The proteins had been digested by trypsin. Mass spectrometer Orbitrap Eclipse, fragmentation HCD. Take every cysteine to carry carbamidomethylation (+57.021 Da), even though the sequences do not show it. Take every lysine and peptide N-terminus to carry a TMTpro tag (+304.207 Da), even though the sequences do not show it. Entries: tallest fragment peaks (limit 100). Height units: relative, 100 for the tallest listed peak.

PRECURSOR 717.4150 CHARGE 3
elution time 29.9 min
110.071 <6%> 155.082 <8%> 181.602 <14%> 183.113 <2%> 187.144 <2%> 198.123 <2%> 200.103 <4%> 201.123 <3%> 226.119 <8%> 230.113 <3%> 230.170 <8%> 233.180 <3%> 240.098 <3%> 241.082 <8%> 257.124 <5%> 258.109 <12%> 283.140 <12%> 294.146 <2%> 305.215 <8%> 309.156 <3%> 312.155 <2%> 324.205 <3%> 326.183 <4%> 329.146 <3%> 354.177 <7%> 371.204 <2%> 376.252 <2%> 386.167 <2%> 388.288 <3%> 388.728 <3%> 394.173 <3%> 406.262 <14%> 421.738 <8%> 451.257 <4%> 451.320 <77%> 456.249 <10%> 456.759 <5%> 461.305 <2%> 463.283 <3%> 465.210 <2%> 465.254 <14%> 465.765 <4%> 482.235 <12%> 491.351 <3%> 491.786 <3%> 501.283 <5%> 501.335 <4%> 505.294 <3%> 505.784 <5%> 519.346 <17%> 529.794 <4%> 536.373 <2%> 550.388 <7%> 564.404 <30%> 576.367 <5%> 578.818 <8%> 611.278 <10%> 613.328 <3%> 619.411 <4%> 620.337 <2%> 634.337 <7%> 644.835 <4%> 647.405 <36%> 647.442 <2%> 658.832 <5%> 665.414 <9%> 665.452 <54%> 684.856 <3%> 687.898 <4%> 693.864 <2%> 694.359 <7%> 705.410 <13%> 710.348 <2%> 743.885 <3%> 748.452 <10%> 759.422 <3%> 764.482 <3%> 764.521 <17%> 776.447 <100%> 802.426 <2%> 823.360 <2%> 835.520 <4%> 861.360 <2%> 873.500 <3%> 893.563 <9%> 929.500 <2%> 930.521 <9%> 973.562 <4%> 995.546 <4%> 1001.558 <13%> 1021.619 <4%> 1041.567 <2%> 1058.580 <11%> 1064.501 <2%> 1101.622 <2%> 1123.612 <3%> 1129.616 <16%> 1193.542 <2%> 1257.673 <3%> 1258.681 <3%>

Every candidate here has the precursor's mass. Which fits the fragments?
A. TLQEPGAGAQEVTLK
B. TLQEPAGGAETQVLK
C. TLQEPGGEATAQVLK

The peptide is TLQEPGAGAQEVTLK (A). b and y ions that find a matching peak: 17 for A, 13 for B and 9 for C.

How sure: 0.99
Fragment assignments: 451.320 y1; 564.404 y2; 665.452 y3; 764.521 y4; 893.563 y5; 1021.619 y6; 687.898 y11^2; 406.262 b1; 519.346 b2; 647.405 b3; 776.447 b4; 873.500 b5; 930.521 b6; 1001.558 b7; 1058.580 b8; 1129.616 b9; 1257.673 b10; 647.442 y3-H2O; 501.335 b2-H2O; 759.422 b4-NH3; 491.351 a2; 619.411 a3; 748.452 a4; 973.562 a7; 1101.622 a9; 155.082 int PG; 183.113 int VT-H2O; 200.103 int AQ; 201.123 int VT; 226.119 int PGA; 230.113 int QE-CO; 240.098 int QE-H2O; 257.124 int GAQ; 258.109 int QE; 283.140 int PGAG; 329.146 int AQE; 354.177 int PGAGA; 386.167 int GAQE; 482.235 int PGAGAQ; 305.215 whole tag; 1258.681 b10 13C
Probably mixed in: SALEHSVQCAVDVK (3+, m/z 717.73): 463.283 b2; 550.388 y2; 576.367 b3; 665.414 y3; 705.410 b4; 764.482 y4; 835.520 y5; 929.500 b6; 995.546 y6; 1123.612 y7